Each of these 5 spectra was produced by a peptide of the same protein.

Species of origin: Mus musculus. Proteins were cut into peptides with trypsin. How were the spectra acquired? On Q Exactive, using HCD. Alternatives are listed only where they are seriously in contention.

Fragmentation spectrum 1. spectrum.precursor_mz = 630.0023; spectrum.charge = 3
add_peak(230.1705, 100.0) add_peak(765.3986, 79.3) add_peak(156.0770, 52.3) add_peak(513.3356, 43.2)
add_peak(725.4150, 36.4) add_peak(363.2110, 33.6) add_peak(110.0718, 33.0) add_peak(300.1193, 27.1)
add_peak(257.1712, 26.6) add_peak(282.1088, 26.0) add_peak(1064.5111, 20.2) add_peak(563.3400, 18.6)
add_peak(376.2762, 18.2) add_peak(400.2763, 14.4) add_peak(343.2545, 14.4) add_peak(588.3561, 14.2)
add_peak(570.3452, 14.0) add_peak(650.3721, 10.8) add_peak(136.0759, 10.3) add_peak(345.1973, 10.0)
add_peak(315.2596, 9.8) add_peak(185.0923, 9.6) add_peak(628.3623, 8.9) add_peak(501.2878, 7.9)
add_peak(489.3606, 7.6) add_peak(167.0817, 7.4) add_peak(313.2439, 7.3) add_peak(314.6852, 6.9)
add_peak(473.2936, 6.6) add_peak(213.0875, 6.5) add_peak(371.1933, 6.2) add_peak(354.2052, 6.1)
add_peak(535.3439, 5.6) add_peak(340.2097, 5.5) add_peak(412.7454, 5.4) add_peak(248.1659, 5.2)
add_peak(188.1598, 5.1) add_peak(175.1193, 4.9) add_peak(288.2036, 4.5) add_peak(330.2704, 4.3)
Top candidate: [TMT6plex]-IGYSDPSDVPDK[TMT6plex]H (prob. 0.99)
Matched peaks: {"imm(H)": 110.0718, "imm(Y)": 136.0759, "y1+": 156.0770, "int PS-H2O": 167.0817, "int PS": 185.0923, "int DP": 213.0875, "cleaved tag": 230.1705, "y2++": 257.1712, "int SDP-H2O": 282.1088, "int SDP": 300.1193, "y3++": 314.6852, "a1+": 315.2596, "b1+": 343.2545, "y4-H2O++": 354.2052, "y4++": 363.2110, "b2+": 400.2763, "y5++": 412.7454, "int DK[TMT6plex]": 473.2936, "y2+": 513.3356, "a3+": 535.3439, "b3+": 563.3400, "int PDK[TMT6plex]": 570.3452, "y3+": 628.3623, "b4+": 650.3721, "y4+": 725.4150, "b5+": 765.3986, "b8+": 1064.5111}

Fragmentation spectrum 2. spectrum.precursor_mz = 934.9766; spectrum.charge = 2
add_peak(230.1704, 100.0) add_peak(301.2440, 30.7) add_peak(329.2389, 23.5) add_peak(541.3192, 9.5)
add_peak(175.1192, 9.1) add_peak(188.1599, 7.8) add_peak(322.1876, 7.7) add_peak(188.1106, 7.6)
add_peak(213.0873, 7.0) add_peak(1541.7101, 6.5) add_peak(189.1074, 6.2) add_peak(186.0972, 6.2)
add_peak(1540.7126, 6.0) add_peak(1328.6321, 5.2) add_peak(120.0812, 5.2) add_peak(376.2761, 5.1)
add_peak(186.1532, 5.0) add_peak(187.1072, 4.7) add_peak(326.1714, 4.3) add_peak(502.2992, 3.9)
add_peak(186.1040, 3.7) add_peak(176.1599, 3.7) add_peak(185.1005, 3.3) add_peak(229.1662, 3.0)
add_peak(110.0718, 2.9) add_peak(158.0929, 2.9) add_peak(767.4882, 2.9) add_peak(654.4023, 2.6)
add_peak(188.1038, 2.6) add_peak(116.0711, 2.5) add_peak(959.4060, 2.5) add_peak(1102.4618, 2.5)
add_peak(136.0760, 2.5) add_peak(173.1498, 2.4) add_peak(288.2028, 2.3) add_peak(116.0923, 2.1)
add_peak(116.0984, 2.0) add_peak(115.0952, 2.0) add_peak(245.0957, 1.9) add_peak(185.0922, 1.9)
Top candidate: [TMT6plex]-VPDLLE[Methyl]GC[Carbamidomethyl]QYEFR (prob. 0.85); alternatively something else (prob. 0.15)
Matched peaks: {"imm(F)": 120.0812, "imm(Y)": 136.0760, "y1-NH3+": 158.0929, "y1+": 175.1192, "cleaved tag": 230.1704, "a1+": 301.2440, "y2+": 322.1876, "int PDL": 326.1714, "b1+": 329.2389, "b3+": 541.3192, "b4+": 654.4023, "b5+": 767.4882, "y7+": 959.4060, "y8+": 1102.4618, "y10+": 1328.6321, "y12+": 1540.7126, "y12+ 13C": 1541.7101}

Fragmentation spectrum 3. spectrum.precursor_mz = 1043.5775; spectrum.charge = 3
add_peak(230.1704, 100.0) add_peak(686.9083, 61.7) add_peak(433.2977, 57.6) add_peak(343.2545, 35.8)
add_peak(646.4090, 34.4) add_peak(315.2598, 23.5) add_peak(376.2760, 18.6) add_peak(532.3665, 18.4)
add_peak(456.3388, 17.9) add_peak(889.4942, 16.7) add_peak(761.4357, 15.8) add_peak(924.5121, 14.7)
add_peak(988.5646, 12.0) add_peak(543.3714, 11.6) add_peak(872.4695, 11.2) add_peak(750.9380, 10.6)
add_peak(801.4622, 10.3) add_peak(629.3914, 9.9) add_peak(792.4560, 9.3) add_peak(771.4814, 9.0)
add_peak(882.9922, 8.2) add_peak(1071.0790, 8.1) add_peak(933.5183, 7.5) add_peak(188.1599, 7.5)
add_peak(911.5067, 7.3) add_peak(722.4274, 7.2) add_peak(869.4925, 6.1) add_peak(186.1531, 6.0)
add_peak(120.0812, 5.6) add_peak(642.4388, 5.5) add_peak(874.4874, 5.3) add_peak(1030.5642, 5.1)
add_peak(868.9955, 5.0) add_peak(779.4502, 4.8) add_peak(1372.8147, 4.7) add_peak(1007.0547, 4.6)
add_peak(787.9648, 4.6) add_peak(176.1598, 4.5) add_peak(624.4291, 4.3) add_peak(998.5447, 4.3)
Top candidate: [TMT6plex]-ILSVEK[TMT6plex]EDAGTYTFQVQN[Deamidated]NVGK[TMT6plex] (prob. 0.95)
Matched peaks: {"imm(F)": 120.0812, "cleaved tag": 230.1704, "a1+": 315.2598, "b1+": 343.2545, "y1+": 376.2760, "y2+": 433.2977, "b2+": 456.3388, "y3+": 532.3665, "b3+": 543.3714, "b4-H2O+": 624.4291, "b7++": 629.3914, "b4+": 642.4388, "y4+": 646.4090, "b8++": 686.9083, "b9++": 722.4274, "b10++": 750.9380, "y5+": 761.4357, "b5+": 771.4814, "b11-H2O++": 792.4560, "b11++": 801.4622, "y6-NH3+": 872.4695, "b12-NH3++": 874.4874, "b12++": 882.9922, "y6+": 889.4942, "b13-H2O++": 924.5121, "b13++": 933.5183, "y7+": 988.5646, "b14-NH3++": 998.5447, "b14++": 1007.0547, "b15++": 1071.0790, "b8+": 1372.8147}

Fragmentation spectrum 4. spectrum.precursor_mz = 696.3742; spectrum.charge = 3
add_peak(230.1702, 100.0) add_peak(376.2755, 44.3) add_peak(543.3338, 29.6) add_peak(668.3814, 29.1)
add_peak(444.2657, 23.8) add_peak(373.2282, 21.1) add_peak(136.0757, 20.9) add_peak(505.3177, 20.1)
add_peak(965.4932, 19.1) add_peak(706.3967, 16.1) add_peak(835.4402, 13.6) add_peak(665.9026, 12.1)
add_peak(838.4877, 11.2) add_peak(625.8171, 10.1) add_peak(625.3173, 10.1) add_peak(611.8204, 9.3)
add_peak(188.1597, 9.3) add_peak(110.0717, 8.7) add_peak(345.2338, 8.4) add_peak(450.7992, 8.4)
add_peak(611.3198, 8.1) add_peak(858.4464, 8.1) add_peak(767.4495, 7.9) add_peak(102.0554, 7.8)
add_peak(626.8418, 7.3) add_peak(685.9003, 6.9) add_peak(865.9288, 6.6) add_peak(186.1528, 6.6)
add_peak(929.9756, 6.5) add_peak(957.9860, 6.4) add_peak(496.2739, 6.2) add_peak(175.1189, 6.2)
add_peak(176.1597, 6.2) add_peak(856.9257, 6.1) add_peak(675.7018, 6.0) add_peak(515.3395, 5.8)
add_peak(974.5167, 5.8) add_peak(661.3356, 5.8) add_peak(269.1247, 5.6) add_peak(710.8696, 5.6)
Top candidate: [TMT6plex]-E[Methyl]AVYEREEAVYEK[TMT6plex] (prob. 0.90)
Matched peaks: {"imm(E)": 102.0554, "imm(Y)": 136.0757, "cleaved tag": 230.1702, "a1+": 345.2338, "b1+": 373.2282, "y1+": 376.2755, "b2+": 444.2657, "b6++": 496.2739, "y2+": 505.3177, "a3+": 515.3395, "b3+": 543.3338, "b8++": 625.3173, "b8++ 13C": 625.8171, "y8++": 626.8418, "y3+": 668.3814, "b4+": 706.3967, "y4+": 767.4495, "b5+": 835.4402, "y5+": 838.4877, "b6-NH3+": 974.5167}

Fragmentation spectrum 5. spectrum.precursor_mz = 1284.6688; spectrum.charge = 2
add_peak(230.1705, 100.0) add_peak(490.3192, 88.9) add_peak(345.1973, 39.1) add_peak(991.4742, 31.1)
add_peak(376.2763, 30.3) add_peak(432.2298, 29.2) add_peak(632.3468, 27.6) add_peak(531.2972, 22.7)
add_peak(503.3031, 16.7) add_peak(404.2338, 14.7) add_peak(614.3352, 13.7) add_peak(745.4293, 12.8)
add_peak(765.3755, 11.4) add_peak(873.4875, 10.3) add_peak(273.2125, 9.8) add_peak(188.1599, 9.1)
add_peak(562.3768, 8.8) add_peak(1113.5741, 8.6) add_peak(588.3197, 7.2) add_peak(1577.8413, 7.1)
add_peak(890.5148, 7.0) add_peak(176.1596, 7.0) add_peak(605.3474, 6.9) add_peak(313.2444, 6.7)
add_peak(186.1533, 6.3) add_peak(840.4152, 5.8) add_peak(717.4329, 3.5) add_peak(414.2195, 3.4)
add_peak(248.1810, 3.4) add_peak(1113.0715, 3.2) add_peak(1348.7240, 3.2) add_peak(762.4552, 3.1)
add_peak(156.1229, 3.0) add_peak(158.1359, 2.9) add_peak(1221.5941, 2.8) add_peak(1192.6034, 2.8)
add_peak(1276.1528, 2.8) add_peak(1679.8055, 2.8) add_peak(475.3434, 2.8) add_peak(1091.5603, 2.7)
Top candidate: [TMT6plex]-DSVTLQW[Dioxidation]EK[TMT6plex]PEC[Carbamidomethyl]DGGK[TMT6plex] (prob. 0.90)
Matched peaks: {"cleaved tag": 230.1705, "b1+": 345.1973, "y1+": 376.2763, "a2+": 404.2338, "b2-H2O+": 414.2195, "b2+": 432.2298, "y3+": 490.3192, "a3+": 503.3031, "b3+": 531.2972, "y4-NH3+": 588.3197, "y4+": 605.3474, "b4-H2O+": 614.3352, "b4+": 632.3468, "a5+": 717.4329, "b5+": 745.4293, "y5+": 765.3755, "b6+": 873.4875, "y7+": 991.4742, "b7+": 1091.5603, "prec-NH3++": 1276.1528, "y8+": 1348.7240}

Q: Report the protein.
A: Titin (Ttn, A2ASS6).